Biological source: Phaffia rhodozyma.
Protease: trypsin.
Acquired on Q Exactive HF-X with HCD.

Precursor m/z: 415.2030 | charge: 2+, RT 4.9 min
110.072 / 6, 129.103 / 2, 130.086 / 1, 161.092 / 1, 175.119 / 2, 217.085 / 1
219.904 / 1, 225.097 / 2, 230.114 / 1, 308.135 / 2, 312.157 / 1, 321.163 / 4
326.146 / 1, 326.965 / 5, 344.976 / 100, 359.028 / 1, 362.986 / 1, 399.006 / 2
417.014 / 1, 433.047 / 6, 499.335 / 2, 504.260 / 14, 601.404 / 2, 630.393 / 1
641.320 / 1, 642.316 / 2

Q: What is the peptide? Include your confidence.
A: TSHPMTR
P(correct): 95%

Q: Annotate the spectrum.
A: 175.119 = y1, 504.260 = y4, 641.320 = y5, 321.163 = y5++, 326.146 = b3, 312.157 = y5-H2O++, 308.135 = b3-H2O, 161.092 = a2, 110.072 = imm H

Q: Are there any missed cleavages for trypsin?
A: Count: 0.